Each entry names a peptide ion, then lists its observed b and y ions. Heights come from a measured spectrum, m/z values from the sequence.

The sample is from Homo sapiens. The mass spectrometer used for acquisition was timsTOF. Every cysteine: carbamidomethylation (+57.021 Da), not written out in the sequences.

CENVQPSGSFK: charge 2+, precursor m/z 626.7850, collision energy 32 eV
290.081|13 <b2> / 294.181|44 <y2> / 404.123|54 <b3> / 503.192|27 <b4> / 525.267|36 <y5> / 622.320|100 <y6> / 631.250|64 <b5> / 750.378|61 <y7> /
849.446|34 <y8> / 963.489|39 <y9> / 1092.532|23 <y10>

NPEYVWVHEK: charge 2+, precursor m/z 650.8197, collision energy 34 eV
341.146|14 <b3> / 413.214|100 <y3> / 504.209|13 <b4> / 512.283|30 <y4> / 603.277|12 <b5> / 698.362|36 <y5> / 789.357|11 <b6> / 797.430|30 <y6> /
888.425|8 <b7> / 960.494|61 <y7> / 1089.536|9 <y8> / 1154.526|7 <b9> / 1186.589|19 <y9>

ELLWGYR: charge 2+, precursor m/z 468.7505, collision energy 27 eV
243.134|22 <b2> / 338.182|8 <y2> / 356.218|12 <b3> / 395.204|74 <y3> / 581.283|100 <y4> / 599.319|10 <b5> / 694.367|96 <y5> / 807.451|6 <y6>

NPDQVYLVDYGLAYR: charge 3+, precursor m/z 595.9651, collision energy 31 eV
338.182|17 <y2> / 371.698|39 <y6 2+> / 409.219|32 <y3> / 455.188|32 <b4> / 522.303|30 <y4> / 554.257|56 <b5> / 579.325|92 <y5> / 717.320|92 <b6> /
742.388|70 <y6> / 830.404|69 <b7> / 857.415|100 <y7> / 929.473|27 <b8> / 956.484|45 <y8> / 1044.500|19 <b9> / 1069.568|24 <y9>

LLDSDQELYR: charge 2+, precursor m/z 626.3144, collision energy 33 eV
227.175|13 <b2> / 338.182|25 <y2> / 342.202|8 <b3> / 429.234|4 <b4> / 451.266|17 <y3> / 544.261|8 <b5> / 580.309|17 <y4> / 672.320|5 <b6> /
708.367|35 <y5> / 801.362|6 <b7> / 823.394|3 <y6> / 910.427|8 <y7> / 1025.453|100 <y8> / 1077.510|6 <b9> / 1138.537|12 <y9>

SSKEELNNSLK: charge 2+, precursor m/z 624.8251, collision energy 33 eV
432.209|90 <b4> / 561.251|90 <b5> / 575.315|90 <y5> / 688.399|36 <y6> / 788.378|29 <b7> / 817.441|77 <y7> / 946.484|52 <y8> / 1074.579|100 <y9> /
1102.537|65 <b10>

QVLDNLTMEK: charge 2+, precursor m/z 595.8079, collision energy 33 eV
276.155|33 <y2> / 407.196|28 <y3> / 456.245|39 <b4> / 508.244|98 <y4> / 570.288|22 <b5> / 621.328|49 <y5> / 735.371|92 <y6> / 784.420|20 <b7> /
850.398|52 <y7> / 915.460|11 <b8> / 963.482|100 <y8> / 1044.503|13 <b9> / 1062.550|24 <y9>

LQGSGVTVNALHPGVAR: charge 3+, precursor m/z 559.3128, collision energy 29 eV
242.150|22 <b2> / 299.171|19 <b3> / 402.246|14 <y4> / 410.743|25 <y8 2+> / 467.764|24 <y9 2+> / 499.299|100 <y5> / 517.299|13 <y10 2+> / 567.823|33 <y11 2+> /
617.357|17 <y12 2+> / 636.358|23 <y6> / 645.867|22 <y13 2+> / 666.357|14 <b14 2+> / 689.383|41 <y14 2+> / 717.894|45 <y15 2+> / 742.409|18 <b8> / 749.442|9 <y7> /
781.924|24 <y16 2+> / 820.479|17 <y8> / 927.489|22 <b10> / 934.522|22 <y9> / 1033.590|10 <y10> / 1134.638|15 <y11> / 1233.706|7 <y12>

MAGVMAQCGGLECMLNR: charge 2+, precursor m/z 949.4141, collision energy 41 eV
260.106|69 <b3> / 289.162|28 <y2> / 359.175|82 <b4> / 490.215|55 <b5> / 533.286|100 <y4> / 561.252|97 <b6> / 689.311|56 <b7> / 693.317|91 <y5> /
822.360|59 <y6> / 849.342|24 <b8> / 963.385|30 <b10> / 1049.487|85 <y9> / 1076.469|75 <b11> / 1205.511|45 <b12> / 1209.517|80 <y10> / 1337.576|48 <y11> /
1539.653|32 <y13>

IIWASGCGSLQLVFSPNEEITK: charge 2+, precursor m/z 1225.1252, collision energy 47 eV
413.255|77 <b3> / 628.345|100 <b6> / 830.425|87 <y7> / 932.429|69 <b9> / 1064.526|86 <y9> / 1385.725|41 <b13> / 1532.793|49 <b14> / 1661.875|38 <y15>

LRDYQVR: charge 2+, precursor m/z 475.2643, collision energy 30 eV
270.192|13 <b2> / 274.187|8 <y2> / 385.219|24 <b3> / 402.246|14 <y3> / 548.283|7 <b4> / 565.309|74 <y4> / 676.341|22 <b5> / 680.336|100 <y5> /
775.410|32 <b6>

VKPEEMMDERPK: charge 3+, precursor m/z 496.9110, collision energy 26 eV
400.267|28 <y3> / 529.309|42 <y4> / 582.755|30 <y9 2+> / 583.309|10 <b5> / 631.281|100 <y10 2+> / 644.336|38 <y5> / 714.349|15 <b6> / 775.377|22 <y6> /
906.417|36 <y7> / 960.417|35 <b8> / 1035.460|32 <y8> / 1089.459|11 <b9> / 1164.502|12 <y9>

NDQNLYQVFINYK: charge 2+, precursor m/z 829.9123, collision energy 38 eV
310.176|56 <y2> / 358.136|52 <b3> / 424.219|83 <y3> / 472.179|77 <b4> / 537.303|29 <y4> / 585.263|22 <b5> / 684.372|57 <y5> / 748.326|69 <b6> /
783.440|55 <y6> / 876.385|36 <b7> / 911.499|55 <y7> / 975.453|17 <b8> / 1074.562|100 <y8> / 1122.521|28 <b9> / 1187.646|27 <y9> / 1235.605|41 <b10> /
1301.689|41 <y10>

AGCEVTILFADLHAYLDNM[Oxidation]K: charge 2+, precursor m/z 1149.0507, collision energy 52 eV
408.191|89 <y3> / 517.208|44 <b5> / 618.255|83 <b6> / 731.339|52 <b7> / 799.365|100 <y6> / 844.423|50 <b8> / 991.492|57 <b9> / 1007.461|41 <y8> /
1306.610|47 <y11> / 1566.762|45 <y13> / 1679.846|56 <y14>